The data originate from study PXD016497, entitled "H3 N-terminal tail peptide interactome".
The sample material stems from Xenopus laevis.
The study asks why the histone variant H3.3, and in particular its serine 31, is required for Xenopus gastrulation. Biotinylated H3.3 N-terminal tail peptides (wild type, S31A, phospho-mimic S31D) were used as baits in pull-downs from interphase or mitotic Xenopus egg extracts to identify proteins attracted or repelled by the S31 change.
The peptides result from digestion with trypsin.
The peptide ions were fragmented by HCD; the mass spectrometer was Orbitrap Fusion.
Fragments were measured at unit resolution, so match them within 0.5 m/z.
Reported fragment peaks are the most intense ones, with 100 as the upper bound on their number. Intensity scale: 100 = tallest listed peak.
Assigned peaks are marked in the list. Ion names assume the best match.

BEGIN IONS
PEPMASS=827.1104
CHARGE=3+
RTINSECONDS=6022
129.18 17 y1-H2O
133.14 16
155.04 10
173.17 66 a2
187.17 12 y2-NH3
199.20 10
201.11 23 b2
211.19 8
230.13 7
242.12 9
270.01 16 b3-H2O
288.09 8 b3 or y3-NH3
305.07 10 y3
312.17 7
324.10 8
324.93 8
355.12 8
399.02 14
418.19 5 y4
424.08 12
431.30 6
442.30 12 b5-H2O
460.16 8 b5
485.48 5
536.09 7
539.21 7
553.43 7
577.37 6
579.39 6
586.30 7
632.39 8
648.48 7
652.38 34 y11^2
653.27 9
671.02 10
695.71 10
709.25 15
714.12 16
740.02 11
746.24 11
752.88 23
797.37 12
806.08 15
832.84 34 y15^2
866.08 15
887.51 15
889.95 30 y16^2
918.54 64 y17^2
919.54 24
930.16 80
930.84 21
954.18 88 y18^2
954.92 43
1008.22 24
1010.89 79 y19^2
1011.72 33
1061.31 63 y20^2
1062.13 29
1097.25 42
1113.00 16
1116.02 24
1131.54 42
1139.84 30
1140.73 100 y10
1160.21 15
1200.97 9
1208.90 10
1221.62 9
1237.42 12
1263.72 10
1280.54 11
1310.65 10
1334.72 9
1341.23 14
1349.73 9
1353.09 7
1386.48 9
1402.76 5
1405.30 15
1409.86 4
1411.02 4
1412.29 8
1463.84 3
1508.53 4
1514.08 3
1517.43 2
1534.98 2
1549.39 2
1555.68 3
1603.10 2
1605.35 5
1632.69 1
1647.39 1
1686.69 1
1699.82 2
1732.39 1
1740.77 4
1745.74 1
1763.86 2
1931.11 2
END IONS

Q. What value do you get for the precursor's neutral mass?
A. The expression (m/z − 1.00728) × 3 evaluates to 2478.309 Da.

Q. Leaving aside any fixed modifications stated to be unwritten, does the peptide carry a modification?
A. None.

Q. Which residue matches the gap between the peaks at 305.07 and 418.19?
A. Gap of 113.12 observed, consistent with residue mass 113.08 for leucine or isoleucine (L/I).

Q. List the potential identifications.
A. SLSATIAGDTSGDYRRLLLAITGQ
Estimated confidence: 99%

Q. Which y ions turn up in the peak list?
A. y3, y4, y10, y11, y15, y16, y17, y18, y19 and y20.

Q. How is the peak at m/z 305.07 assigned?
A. At m/z 305.07 the ion is y3, which denotes the last 3 residues (TGQ), charge 1+.